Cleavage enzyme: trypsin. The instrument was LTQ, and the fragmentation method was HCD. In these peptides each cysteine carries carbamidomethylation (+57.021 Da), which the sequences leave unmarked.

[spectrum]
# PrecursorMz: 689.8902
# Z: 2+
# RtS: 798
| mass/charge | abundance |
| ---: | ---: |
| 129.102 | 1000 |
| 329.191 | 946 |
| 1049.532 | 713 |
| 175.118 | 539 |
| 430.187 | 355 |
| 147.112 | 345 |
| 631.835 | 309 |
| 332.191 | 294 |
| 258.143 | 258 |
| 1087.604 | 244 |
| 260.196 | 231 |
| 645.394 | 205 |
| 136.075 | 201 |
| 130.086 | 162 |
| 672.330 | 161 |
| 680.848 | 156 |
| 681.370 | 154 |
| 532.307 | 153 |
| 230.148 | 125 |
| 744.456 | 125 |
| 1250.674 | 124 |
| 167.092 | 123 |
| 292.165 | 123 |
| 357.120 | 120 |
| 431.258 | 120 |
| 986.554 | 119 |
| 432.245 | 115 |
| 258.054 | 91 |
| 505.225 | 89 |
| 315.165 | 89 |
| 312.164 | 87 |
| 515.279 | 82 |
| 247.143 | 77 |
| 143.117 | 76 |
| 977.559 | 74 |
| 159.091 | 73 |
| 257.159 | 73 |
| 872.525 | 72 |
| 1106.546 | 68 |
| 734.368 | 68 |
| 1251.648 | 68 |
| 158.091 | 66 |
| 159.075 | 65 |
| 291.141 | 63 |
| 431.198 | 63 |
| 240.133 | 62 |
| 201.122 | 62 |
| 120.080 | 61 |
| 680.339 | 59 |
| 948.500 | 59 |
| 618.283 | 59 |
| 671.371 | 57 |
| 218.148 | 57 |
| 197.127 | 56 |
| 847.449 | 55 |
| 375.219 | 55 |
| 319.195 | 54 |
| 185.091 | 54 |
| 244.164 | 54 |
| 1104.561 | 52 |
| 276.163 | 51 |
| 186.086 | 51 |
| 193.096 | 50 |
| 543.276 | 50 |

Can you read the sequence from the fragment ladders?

The precursor ion (m/z 689.8902, charge 2+) has a neutral mass of 1377.766 Da.

y series (read from the C-terminus; start 19.018, water plus a proton):
y1 147.112: +128.094 = K
y3 332.191: +185.079 = possibly A + N, or G + Q
y4 431.258: +99.067 = V
y5 532.307: +101.049 = T
y6 645.394: +113.087 = L/I
y7 744.456: +99.062 = V
y8 872.525: +128.069 = Q
y9 986.554: +114.029 = N
y10 1087.604: +101.050 = T
y11 1250.674: +163.070 = Y
From the final y ion to the full peptide (MH+): 128.10 = K

From the N-terminus, the b series, with one proton (1.007) as its origin:
b2 292.165: +291.158 = possibly K + Y
b? 948.500: +656.335 = a gap that this step does not resolve

That gives KYTNQVLTV[gap 185.079]K; these steps do not settle the rest. Leu and Ile weigh the same, so both are written L.

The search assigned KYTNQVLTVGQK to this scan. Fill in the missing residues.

GQ weighs 185.080, for the gap of 185.079.
The whole peptide comes to 1377.762 Da, against 1377.766 measured.

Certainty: 0.99
Ions assigned:
147.112  y1
332.191  y3
431.258  y4
532.307  y5
645.394  y6
744.456  y7
872.525  y8
986.554  y9
1087.604  y10
1250.674  y11
292.165  b2
948.500  b8
129.102  y1-H2O
130.086  y1-NH3
257.159  y2-H2O
258.143  y2-NH3
315.165  y3-NH3
515.279  y5-NH3
618.283  b5-NH3
681.370  precursor-NH3²⁺
136.075  immonium Y